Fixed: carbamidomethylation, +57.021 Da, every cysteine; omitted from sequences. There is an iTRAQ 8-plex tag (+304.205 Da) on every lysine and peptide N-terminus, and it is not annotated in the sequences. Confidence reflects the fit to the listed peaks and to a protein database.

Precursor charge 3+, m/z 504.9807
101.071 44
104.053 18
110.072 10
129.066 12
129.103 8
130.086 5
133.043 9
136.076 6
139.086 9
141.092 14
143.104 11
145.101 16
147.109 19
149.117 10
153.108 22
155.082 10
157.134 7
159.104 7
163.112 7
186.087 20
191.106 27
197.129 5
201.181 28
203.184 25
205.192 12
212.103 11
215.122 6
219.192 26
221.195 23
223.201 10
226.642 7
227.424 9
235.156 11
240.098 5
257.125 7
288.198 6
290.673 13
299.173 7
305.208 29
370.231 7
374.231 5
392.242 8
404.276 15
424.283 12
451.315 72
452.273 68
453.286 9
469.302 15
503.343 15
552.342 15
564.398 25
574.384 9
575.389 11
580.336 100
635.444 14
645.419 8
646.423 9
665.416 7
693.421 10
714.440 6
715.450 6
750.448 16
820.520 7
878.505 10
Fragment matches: {"y1": 451.315, "y2": 564.398, "y3": 635.444, "y5": 820.520, "b1": 452.273, "b2": 580.336, "b3": 693.421, "b4": 750.448, "b5": 878.505, "a1": 424.283, "a2": 552.342, "a3": 665.416, "internal-GQA": 257.125, "internal-QIG": 299.173, "immonium Q": 101.071, "whole tag": 305.208}
Call: FQIGQALK - 0.99
Mods: only the fixed ones | Intensity explained: 44% | Source protein: Protein RRP5 homolog (PDCD11, A0A8C2R1B4) | Species: Capra hircus | Neutral mass: 1511.920 Da

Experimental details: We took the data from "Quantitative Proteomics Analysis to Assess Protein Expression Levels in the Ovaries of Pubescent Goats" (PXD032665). The sample comes from Capra hircus. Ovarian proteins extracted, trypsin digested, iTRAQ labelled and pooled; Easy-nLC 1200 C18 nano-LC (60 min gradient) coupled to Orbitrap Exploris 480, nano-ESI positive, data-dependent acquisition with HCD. Experimental condition: strain: Anhui white goat; material: ovary; itraq mix: prepubertal and pubertal ovaries. Cleavage enzyme: trypsin.